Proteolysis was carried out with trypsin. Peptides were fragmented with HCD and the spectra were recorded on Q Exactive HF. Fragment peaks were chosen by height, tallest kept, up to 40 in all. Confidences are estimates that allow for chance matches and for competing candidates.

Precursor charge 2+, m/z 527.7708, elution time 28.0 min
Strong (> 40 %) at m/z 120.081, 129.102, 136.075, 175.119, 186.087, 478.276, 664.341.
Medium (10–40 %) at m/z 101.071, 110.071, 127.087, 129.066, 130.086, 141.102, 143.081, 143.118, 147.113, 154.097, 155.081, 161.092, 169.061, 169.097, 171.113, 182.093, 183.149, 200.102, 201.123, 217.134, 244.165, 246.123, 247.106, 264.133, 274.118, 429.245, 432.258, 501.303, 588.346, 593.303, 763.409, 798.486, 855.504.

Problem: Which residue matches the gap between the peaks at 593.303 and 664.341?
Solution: A difference of 71.038 is observed; it matches alanine (A), residue mass 71.037.

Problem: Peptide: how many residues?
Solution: The peptide is 9 residues long.

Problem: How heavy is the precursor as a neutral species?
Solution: The m/z less the proton mass (1.00728), all multiplied by 2, is 1053.527 Da.

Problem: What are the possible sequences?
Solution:
1) QYVADGVFR | 99%

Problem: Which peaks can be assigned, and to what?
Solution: y1 (175.119), y4 (478.276), y5 (593.303), y6 (664.341), y7 (763.409), b2-H2O (274.118), a1 (101.071), a2 (264.133), Imm-F (120.081), Imm-Y (136.075)

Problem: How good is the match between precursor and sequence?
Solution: Referenced to the computed m/z of 527.7694, the error is +2.6 ppm.